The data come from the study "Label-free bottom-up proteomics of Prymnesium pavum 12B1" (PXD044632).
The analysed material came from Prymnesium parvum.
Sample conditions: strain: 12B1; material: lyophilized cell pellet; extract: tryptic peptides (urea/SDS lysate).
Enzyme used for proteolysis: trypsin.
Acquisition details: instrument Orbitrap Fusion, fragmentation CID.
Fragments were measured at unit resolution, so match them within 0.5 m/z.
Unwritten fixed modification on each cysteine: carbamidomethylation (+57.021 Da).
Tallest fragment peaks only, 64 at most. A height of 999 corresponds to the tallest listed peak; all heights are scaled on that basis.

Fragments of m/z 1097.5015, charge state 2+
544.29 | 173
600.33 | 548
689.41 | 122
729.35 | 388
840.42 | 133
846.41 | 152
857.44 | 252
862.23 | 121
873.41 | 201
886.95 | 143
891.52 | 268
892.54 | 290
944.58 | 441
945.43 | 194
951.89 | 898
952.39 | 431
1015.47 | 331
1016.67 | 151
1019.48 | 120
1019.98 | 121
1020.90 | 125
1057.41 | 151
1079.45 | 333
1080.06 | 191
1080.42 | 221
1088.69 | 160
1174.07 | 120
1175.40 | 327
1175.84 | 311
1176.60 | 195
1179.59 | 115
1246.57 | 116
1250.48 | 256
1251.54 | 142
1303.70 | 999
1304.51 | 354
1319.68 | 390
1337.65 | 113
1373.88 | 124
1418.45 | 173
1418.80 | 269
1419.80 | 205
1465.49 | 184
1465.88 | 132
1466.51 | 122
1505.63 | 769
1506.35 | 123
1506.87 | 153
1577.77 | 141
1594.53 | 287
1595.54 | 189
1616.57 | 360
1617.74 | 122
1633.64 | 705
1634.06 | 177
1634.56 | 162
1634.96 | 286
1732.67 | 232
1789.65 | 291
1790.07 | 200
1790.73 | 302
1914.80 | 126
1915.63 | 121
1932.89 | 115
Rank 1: YQIGVQSDGACASQEGPALDK
Estimated probability: 99%
Close rivals: none found
Formula: C91H144N26O35S | Calculated monoisotopic mass: 2193.0008 Da | Precursor error: -5.6 ppm | Matched intensity: 66% | Bonds covered: 15 of 20 | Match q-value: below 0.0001 | From protein: LOV domain-containing protein (AB1Y20_009768, A0AB34K2J2) | Measured neutral mass: 2192.988 Da
Marked peaks:
544.29  b5-NH3
600.33  y6
689.41  b6
729.35  y7
840.42  y8-NH3
857.44  y8
873.41  b8-H2O
891.52  b8
944.58  y9
945.43  y9 isotope
951.89  y19++
1015.47  y10
1019.48  b10
1088.69  parent-H2O++
1175.40  y11
1179.59  b11
1246.57  y12
1250.48  b12
1251.54  b12 isotope
1303.70  y13
1304.51  y13 isotope
1319.68  b13-H2O
1337.65  b13
1418.80  y14
1419.80  y14 isotope
1465.49  b14
1505.63  y15
1577.77  b15-NH3
1594.53  b15
1595.54  b15 isotope
1633.64  y16
1732.67  y17
1789.65  y18
1914.80  b19-H2O
1915.63  b19-H2O isotope
1932.89  b19